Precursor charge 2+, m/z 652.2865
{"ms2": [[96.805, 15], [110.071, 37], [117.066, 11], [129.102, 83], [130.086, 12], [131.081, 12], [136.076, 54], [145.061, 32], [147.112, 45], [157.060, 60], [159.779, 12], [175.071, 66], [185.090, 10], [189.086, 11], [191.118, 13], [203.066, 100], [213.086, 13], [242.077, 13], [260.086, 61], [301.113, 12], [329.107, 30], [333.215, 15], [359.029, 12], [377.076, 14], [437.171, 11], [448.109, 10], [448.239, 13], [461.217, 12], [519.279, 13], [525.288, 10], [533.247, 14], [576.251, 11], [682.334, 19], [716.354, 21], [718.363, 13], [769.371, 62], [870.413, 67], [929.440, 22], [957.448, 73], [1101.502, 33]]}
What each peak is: 147.11 (y(1)+), 333.22 (y(3)+), 448.24 (y(4)+), 519.28 (y(5)+), 682.33 (y(6)+), 769.37 (y(7)+), 870.41 (y(8)+), 957.45 (y(9)+), 1101.50 (y(11)+), 203.07 (b(2)+), 260.09 (b(3)+), 129.10 (y(1)-H2O+), 130.09 (y(1)-NH3+), 242.08 (b(3)-H2O+), 329.11 (b(4)-H2O+), 175.07 (a(2)+), 117.07 (int. GS-CO), 145.06 (int. GS), 189.09 (int. ST), 136.08 (imm. Y)
First choice: SDGSSTSYADSVK (0.99)
Chemical formula: C52H82N14O25
Calculated monoisotopic mass: 1302.5576 Da
Precursor mass error: +0.7 ppm
Explained intensity: 71%
Bonds covered: 10 of 12
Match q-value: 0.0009
Protein: Immunoglobulin heavy variable 3-74 (IGHV3-74, A0A0B4J1X5)
Protein positions: 72-84
Species: Homo sapiens
Cleavage: one end was not made by the enzyme
Residues whose order the peaks leave open: S1-D2, S11-V12

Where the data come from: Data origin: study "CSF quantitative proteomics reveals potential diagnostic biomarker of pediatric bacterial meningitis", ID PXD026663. The analysed material came from Homo sapiens. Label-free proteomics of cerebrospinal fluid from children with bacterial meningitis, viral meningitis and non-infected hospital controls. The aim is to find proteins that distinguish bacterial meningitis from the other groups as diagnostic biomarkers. Conditions of this sample: material: cerebrospinal fluid. The proteins underwent trypsin digestion. These spectra were measured on Q Exactive. Fragment m/z values are singly charged equivalents where a charge could be assigned, and as recorded otherwise.